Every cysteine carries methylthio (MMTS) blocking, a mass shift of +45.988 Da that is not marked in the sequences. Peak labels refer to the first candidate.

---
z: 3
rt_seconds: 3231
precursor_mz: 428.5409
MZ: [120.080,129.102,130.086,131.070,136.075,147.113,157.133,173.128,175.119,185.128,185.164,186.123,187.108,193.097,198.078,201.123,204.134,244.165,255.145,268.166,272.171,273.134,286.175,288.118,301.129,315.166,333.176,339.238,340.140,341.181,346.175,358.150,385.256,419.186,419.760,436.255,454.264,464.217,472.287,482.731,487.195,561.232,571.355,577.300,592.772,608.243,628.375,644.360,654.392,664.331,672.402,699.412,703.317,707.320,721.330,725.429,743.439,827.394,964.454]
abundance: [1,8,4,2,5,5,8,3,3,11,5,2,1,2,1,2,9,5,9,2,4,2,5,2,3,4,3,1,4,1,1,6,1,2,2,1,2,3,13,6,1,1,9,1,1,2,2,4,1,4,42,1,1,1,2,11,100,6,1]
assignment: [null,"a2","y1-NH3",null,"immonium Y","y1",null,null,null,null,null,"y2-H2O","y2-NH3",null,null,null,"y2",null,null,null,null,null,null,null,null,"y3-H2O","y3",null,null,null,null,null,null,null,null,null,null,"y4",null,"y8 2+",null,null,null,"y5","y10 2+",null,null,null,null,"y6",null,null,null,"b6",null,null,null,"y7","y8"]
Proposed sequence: VGYHYSLMEGK, very strong, 99%
Elemental formula: C58H86N14O17S | Precursor error: -0.6 ppm | Matched intensity: 19% | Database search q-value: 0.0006 | Species: Marchantia polymorpha | Residues whose order the peaks leave open: G2-Y3

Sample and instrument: Sample species: Marchantia polymorpha. Digest: trypsin. The peptide ions were fragmented by HCD; the mass spectrometer was Orbitrap Exploris 480.